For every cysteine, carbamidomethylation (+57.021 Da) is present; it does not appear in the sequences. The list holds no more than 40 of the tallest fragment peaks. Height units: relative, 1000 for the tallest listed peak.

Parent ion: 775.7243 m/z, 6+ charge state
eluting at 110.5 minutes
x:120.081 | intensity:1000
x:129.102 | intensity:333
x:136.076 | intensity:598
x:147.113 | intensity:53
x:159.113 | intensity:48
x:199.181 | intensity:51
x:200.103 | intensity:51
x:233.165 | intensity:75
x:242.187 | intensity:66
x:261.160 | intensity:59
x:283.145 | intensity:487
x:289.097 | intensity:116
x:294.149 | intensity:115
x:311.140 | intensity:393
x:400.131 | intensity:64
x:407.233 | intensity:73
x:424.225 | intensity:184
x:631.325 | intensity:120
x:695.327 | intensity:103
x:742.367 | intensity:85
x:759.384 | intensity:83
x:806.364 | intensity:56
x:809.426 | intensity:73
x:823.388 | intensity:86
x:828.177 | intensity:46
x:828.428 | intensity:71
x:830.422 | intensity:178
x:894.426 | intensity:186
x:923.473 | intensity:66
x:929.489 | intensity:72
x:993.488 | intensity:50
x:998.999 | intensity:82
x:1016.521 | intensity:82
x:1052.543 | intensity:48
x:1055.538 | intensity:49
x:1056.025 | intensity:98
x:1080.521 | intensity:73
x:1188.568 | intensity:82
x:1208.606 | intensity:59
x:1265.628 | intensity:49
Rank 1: YFLLKNDGTFIGYKERPQDVDQREAPLNNFSVAQCQLM(+15.99)K
Reliability: probable, 90%
Modifications: oxidation on M38; Elemental formula: C206H318N56O63S2; Monoisotopic mass: 4648.2843 Da; Precursor error: +3.8 ppm; Intensity explained: 84%; Cleavages seen: 11 of 38; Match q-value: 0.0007; Residues the ladder does not order: Y1-F2, L4-T9, F10-F30, C35-Q36
Explained peaks: imm(F) = 120.081, imm(Y) = 136.076, a2+ = 283.145, b2+ = 311.140, y1-H2O+ = 129.102, y7+ = 894.426, b3+ = 424.225, y7-CH4SO+ = 830.422, y5-CH4SO+ = 631.325, int(QC) = 289.097, y2+ = 294.149, y5+ = 695.327, y6+ = 823.388, y6-CH4SO+ = 759.384, y9-CH4SO+ = 1016.521, int(FL-CO) = 233.165, y9+ = 1080.521, y3+ = 407.233, y8-CH4SO+ = 929.489, int(LK) = 242.187, int(FL) = 261.160, y6-NH3+ = 806.364, y1+ = 147.113, int(AQ) = 200.103, y8+ = 993.488, b9+ = 1052.543

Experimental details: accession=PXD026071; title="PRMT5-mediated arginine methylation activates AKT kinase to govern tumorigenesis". Sample species: Homo sapiens. The study asks whether arginine methylation directly regulates AKT kinase activity and identifies PRMT5-mediated symmetric dimethylation of AKT1 at R391. For mass spectrometry, HA-AKT1 was expressed in HEK293T cells, immunoprecipitated, gel-purified and digested to map the methylation site. Sample conditions: strain: HEK293T; material: cells; genotype: HA-AKT1 overexpression; time: 48 h post transfection; extract: HA immunoprecipitation, AKT1 gel band. The protease used was trypsin. Note that the data were acquired on Orbitrap Fusion Lumos with HCD fragmentation.